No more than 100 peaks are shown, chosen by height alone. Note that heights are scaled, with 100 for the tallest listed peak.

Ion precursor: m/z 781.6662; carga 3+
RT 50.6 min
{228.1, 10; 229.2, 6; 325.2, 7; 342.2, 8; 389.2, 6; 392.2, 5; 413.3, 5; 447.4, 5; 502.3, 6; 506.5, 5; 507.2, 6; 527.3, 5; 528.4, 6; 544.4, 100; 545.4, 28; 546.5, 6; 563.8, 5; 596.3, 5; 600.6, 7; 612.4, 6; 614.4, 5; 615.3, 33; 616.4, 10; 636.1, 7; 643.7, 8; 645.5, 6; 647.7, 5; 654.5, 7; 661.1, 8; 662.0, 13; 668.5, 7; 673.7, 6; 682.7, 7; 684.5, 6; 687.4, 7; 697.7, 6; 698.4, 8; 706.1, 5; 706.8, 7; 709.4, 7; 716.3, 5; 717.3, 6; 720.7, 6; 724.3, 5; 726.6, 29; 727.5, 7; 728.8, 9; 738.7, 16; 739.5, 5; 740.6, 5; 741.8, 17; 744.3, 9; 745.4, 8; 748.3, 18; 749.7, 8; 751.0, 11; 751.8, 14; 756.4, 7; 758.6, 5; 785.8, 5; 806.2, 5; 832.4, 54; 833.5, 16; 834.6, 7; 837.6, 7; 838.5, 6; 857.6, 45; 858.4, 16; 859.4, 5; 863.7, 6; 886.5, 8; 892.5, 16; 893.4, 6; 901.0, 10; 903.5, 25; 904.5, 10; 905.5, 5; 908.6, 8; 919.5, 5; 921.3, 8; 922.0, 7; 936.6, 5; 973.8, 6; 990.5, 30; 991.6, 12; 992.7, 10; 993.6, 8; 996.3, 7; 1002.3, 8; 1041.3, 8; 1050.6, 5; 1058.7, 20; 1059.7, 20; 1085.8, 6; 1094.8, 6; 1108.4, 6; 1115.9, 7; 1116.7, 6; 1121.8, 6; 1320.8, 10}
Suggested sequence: INNC(cam)KFDEYFSAGC(cam)APGSQR plus a sodium ion in place of a proton (+21.982 Da), site not determined, probability 90%
Observed mass: 2341.977 Da
What each peak is:
b2: 228.1
b3-NH3: 325.2
b3: 342.2
y4: 447.4
b4: 502.3
y5-NH3: 527.3
y5: 544.4
y5 iso1: 545.4
b5-H2O: 612.4
y6: 615.3
y6 iso1: 616.4
y13²⁺: 726.6
y19³⁺: 744.3
b12²⁺: 756.4
y8: 832.4
y8 iso1: 833.5
y15²⁺: 857.6
y9-NH3: 886.5
b7: 892.5
b7 iso1: 893.4
y9: 903.5
y9 iso1: 904.5
y10: 990.5
y10 iso1: 991.6
y18²⁺: 1058.7

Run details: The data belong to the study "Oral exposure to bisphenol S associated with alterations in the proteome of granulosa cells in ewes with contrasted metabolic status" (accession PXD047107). Origin (species): Ovis aries. Granulosa cells lysed in SDS buffer; 50 µg protein run on SDS-PAGE, cut into 4 strips, in-gel reduced, alkylated, trypsin digested, C18 cleaned; nanoLC (C18, 90 min gradient) on LTQ Orbitrap Velos Pro, positive DDA top-20 CID. Sample conditions: strain: Ile-de-France; material: granulosa cells from preovulatory follicles; fraction: gel band 1. The peptides result from digestion with trypsin. The experiment used LTQ Orbitrap Velos as its mass spectrometer. Low-resolution MS/MS; allow 0.5 m/z on fragment masses.